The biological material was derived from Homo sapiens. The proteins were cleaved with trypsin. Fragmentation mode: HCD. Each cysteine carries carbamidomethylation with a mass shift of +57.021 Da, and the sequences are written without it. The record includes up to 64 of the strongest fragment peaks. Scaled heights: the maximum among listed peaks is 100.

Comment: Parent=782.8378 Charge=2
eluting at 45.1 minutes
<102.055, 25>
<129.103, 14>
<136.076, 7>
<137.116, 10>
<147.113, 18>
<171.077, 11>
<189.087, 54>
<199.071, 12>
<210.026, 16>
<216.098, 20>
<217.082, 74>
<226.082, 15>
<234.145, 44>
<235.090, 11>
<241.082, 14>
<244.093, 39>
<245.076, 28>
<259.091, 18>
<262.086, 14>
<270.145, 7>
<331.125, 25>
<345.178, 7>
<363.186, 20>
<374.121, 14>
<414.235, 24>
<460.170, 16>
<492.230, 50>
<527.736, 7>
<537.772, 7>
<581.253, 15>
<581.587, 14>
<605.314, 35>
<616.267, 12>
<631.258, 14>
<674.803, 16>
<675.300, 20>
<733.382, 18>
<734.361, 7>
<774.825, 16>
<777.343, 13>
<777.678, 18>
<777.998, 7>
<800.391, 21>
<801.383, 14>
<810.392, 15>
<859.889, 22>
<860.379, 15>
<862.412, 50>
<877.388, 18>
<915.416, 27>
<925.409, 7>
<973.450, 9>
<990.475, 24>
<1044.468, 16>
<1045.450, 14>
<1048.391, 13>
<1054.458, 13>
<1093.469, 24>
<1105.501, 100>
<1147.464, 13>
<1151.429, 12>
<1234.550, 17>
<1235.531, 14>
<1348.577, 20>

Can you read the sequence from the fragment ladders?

In neutral form, the 2+ precursor at m/z 782.8378 has a mass of 1563.661 Da.

y ladder, read from the C-terminal end, beginning with water plus a proton (19.018):
y1 147.113: +128.095 = K
y2 234.145: +87.032 = S
y3 363.186: +129.041 = E
y4 492.230: +129.044 = E
y5 605.314: +113.084 = L/I
y7 862.412: +257.098 = a gap that fits A + W, or C(+57.02) + P, or E + Q (order open)
y8 990.475: +128.063 = Q
y9 1105.501: +115.026 = a gap consistent with D
y10 1234.550: +129.049 = E
y11 1348.577: +114.027 = N
MH+ minus the last y ion: 216.09 = a gap that fits D + T, or E + S (order open)

b ladder (N-terminus first), start = proton (1.007):
b2 217.082: +216.075 = a gap that fits D + T, or E + S (order open)
b3 331.125: +114.043 = N
b4 460.170: +129.045 = E

These singly charged ions give only part of the sequence: {216.075}NE{115.026}Q{257.098}LEESK. L = Leu or Ile.

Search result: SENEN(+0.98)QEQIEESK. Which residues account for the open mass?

216.075: SE, 216.075 by calculation
115.026: N(+0.98), 115.027 by calculation
257.098: EQ, 257.101 by calculation
The whole peptide comes to 1563.654 Da, against 1563.661 measured.

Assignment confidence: 98%
Annotation:
- 102.055: E immonium
- 129.103: y1-18
- 147.113: y1
- 189.087: a2
- 199.071: b2-18
- 216.098: int. EN-28
- 217.082: b2
- 226.082: int. EN-18
- 234.145: y2
- 241.082: int. EE-18
- 244.093: int. EN
- 245.076: int. EN(+0.98)
- 259.091: int. EE
- 331.125: b3
- 345.178: y3-18
- 363.186: y3
- 460.170: b4
- 492.230: y4
- 605.314: y5
- 674.803: y11(2+)
- 675.300: y11(2+) isotope
- 862.412: y7
- 973.450: y8-17
- 990.475: y8
- 1105.501: y9
- 1234.550: y10
- 1348.577: y11